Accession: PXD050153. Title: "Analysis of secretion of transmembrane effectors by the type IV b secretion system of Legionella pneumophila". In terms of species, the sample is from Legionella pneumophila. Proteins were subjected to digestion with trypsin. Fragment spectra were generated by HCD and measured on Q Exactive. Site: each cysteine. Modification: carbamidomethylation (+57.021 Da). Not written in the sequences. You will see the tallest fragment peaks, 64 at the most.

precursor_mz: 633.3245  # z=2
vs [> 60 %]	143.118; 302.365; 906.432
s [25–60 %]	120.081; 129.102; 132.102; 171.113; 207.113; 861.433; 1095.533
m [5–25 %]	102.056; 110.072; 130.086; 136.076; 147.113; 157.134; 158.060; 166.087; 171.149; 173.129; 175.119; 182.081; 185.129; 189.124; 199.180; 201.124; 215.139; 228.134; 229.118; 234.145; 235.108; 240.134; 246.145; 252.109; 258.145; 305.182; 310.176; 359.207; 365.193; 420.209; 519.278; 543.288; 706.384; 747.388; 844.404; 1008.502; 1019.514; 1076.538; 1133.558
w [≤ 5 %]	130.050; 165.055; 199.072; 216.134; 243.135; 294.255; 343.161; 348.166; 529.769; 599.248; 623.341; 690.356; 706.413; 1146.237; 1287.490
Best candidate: GLSFNDLVDASK
Assignment confidence: 0.99
Intensity explained: 53%
Bond coverage: 9 of 11
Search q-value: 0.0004
Protein: UPF0761 membrane protein lpg0643 (lpg0643, Q5ZXT8)
Organism: Legionella pneumophila
Order not fixed by the main ion series: G1-L2, D6-L7
Peak labels: 120.081 (imm F), 129.102 (y1-H2O+), 130.086 (y1-NH3+), 143.118 (a2+), 147.113 (y1+), 171.113 (b2+), 173.129 (internal-LS-CO), 201.124 (internal-LS), 207.113 (internal-SF-CO), 216.134 (y2-H2O+), 229.118 (internal-DL), 234.145 (y2+), 235.108 (internal-SF), 240.134 (b3-H2O+), 258.145 (b3+), 305.182 (y3+), 343.161 (internal-NDL), 365.193 (y7-H2O++), 420.209 (y4+), 519.278 (y5+), 747.388 (y7+), 844.404 (y8-NH3+), 861.433 (y8+), 1008.502 (y9+), 1095.533 (y10+)